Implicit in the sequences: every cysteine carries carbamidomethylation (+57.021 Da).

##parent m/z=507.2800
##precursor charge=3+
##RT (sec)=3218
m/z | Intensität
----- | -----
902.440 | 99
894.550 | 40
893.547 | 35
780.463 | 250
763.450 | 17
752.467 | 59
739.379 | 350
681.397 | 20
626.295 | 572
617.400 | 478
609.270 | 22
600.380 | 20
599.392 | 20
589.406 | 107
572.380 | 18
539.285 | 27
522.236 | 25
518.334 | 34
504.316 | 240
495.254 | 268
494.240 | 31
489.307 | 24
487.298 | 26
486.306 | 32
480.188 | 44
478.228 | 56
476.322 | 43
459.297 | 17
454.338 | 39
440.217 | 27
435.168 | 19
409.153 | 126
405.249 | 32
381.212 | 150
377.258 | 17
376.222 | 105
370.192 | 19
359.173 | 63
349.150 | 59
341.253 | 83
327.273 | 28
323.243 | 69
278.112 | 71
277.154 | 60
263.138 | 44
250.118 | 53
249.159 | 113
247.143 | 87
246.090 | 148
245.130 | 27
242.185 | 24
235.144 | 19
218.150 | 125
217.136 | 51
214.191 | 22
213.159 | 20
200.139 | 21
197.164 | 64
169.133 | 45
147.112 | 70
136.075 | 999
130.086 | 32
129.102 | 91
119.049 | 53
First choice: KLVYLYLMNYAK picked at isotope +1, probability 90%
Matched intensity: 91%; Backbone bonds with an ion: 10 of 11; Measured neutral mass: 1518.818 Da (M+1 peak)
Explained peaks:
- y_1-H2O, 129.102
- y_1-NH3, 130.086
- imm Y, 136.075
- y_1, 147.112
- y_2-H2O, 200.139
- int LV, 213.159
- a_2, 214.191
- int LM-CO, 217.136
- y_2, 218.150
- int VY-CO, 235.144
- b_2, 242.185
- int LM, 245.130
- int MN, 246.090
- int YL-CO, 249.159
- int NY-CO, 250.118
- int VY, 263.138
- int YL, 277.154
- int NY, 278.112
- b_3-H2O, 323.243
- b_3, 341.253
- int NYA, 349.150
- int LMN, 359.173
- y_6++, 370.192
- int LVY, 376.222
- y_3, 381.212
- int MNY, 409.153
- int YLY, 440.217
- a_4, 476.322
- y_4-NH3, 478.228
- int MNYA, 480.188
- b_4-H2O, 486.306
- int LVYL, 489.307
- y_4, 495.254
- b_4, 504.316
- int YLMN, 522.236
- int VYLY, 539.285
- a_5, 589.406
- b_5-H2O, 599.392
- y_5-NH3, 609.270
- b_5, 617.400
- y_5, 626.295
- y_6, 739.379
- a_6, 752.467
- b_6, 780.463
- b_7, 893.547
- b_7 M+1, 894.550
- y_7, 902.440

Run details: Origin (species): Homo sapiens. For digestion, trypsin was used. Fragmentation: HCD.